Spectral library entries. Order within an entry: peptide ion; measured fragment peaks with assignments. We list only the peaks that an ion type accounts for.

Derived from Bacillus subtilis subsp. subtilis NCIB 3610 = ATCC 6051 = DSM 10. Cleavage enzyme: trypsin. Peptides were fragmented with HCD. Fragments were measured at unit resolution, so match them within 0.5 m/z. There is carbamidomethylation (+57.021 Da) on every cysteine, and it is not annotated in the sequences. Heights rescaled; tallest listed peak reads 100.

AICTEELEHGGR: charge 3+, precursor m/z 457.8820
213.69/33 [y4²⁺]
289.18/58 [y3]
334.77/16 [y6²⁺]
345.17/12 [b3]
396.69/20 [y10³⁺]
399.41/23 [y7²⁺]
409.29/12 [b7²⁺]
426.20/96 [y4]
427.31/21 [y4 iso1]
463.86/31 [y8²⁺]
514.38/59 [y9²⁺]
555.18/68 [y5]
556.24/20 [y5 iso1]
594.46/100 [y10²⁺]
668.24/54 [y6]
669.35/16 [y6 iso1]
797.26/53 [y7]
798.31/19 [y7 iso1]
926.33/51 [y8]
927.36/27 [y8 iso1]
1027.45/16 [y9]
Match probability: 0.99

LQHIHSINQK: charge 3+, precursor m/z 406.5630
225.09/40 [b2-NH3]
242.16/35 [b2]
275.25/26 [y2]
315.18/20 [b5²⁺ or b8³⁺]
363.81/23 [y6²⁺]
379.21/42 [b3]
389.15/71 [y3]
400.81/37 [prec-H2O³⁺]
488.75/65 [y8²⁺]
502.26/29 [y4]
553.05/25 [y9²⁺]
589.24/77 [y5]
590.31/20 [y5 iso1]
726.24/100 [y6]
727.33/28 [y6 iso1]
839.44/33 [y7]
Match probability: 0.99

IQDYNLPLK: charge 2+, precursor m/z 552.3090
225.13/18 [b2-NH3]
242.14/29 [b2]
260.26/10 [y2]
340.14/10 [b3-NH3 or y3-NH3]
357.23/100 [y3 or b3]
470.28/16 [y4]
486.80/47 [y8-H2O²⁺]
495.90/8 [y8²⁺]
584.24/10 [y5]
617.18/14 [b5-NH3]
747.33/19 [b6 or y6]
862.30/67 [y7]
863.40/28 [y7 iso1]
990.38/27 [y8]
Match probability: 0.99

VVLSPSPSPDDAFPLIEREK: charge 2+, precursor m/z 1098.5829
312.20/60 [b3]
371.13/17 [a4]
381.16/21 [b4-H2O]
399.16/50 [b4]
432.30/23 [y3]
496.26/14 [b5]
561.17/40 [y4]
583.22/26 [b6]
674.28/32 [y5]
715.56/47 [y12²⁺]
758.79/18 [y13²⁺]
767.22/14 [b8]
807.55/100 [y14²⁺]
850.94/21 [y15²⁺]
899.34/79 [y16²⁺]
943.01/92 [y17²⁺]
1031.52/31 [y8]
1049.27/13 [y19²⁺]
1089.41/15 [prec-H2O²⁺]
1094.39/12 [b11]
1102.59/80 [y9]
1103.52/37 [y9 iso1]
Match probability: 0.99

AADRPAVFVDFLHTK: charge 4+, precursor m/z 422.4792
248.20/17 [y2]
256.23/10 [b5²⁺]
291.79/17 [b6²⁺]
323.21/11 [y5²⁺]
380.61/14 [y6²⁺]
385.16/42 [y3]
386.17/8 [y3 iso1]
414.13/17 [b4]
430.22/11 [y7²⁺]
498.25/20 [y4]
503.89/8 [y8²⁺]
511.27/40 [b5]
512.23/8 [b5 iso1]
539.23/55 [y14³⁺]
582.23/63 [b6]
583.28/12 [b6 iso1]
645.27/36 [y5]
646.31/10 [y5 iso1]
681.26/24 [b7]
742.27/16 [y6-H2O]
743.25/9 [y6-H2O iso1]
760.30/100 [y6]
761.41/36 [y6 iso1]
828.23/8 [b8]
1006.53/8 [y8]
Match probability: 0.99